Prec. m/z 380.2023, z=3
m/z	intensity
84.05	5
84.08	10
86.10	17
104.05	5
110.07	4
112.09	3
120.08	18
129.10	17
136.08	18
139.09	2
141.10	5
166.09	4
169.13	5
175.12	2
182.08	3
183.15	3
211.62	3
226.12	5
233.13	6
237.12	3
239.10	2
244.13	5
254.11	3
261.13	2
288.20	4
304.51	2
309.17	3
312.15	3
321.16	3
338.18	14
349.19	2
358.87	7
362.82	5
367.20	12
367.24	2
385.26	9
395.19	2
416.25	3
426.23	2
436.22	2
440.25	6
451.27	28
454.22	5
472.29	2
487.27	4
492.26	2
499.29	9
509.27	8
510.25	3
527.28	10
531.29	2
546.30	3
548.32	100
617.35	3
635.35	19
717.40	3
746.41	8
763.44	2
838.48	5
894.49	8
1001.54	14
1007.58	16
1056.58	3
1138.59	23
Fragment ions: Imm-K-17 at 84.08 | Imm-L/I at 86.10 | Imm-M at 104.05 | Imm-R-17 at 112.09 | Imm-Y at 136.08 | y1 at 182.08 | a2 at 233.13 | DK internal at 244.13 | b2 at 261.13 | y5-18^2+ at 309.17 | b3-64 at 312.15 | y2-17 at 321.16 | y2 at 338.18 | prec-64^3+ at 358.87 | PIR internal at 367.24 | b4-64 at 440.25 | y3 at 451.27 | y8-18^2+ at 487.27 | b5-64 at 527.28 | y4-17 at 531.29 | y4 at 548.32 | y5-18 at 617.35 | y5 at 635.35 | y6-17 at 746.41 | y6 at 763.44 | prec at 1138.59
Peptide: M[+15.9949]LDKSPIRY
Confidence: near certain
Mods: oxidation on M1; Calculated monoisotopic mass: 1137.5852 Da; Matched intensity: 60%; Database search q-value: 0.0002; Observed mass: 1137.585 Da; Stretches of unproven order: M1-L2

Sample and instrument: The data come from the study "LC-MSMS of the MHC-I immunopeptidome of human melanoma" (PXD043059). Material from Homo sapiens was analysed. The sample: extract: MHC class I immunoprecipitated peptides. Keep in mind that nobody digested this sample with a protease before measuring it. Note that the instrument was orbitrap.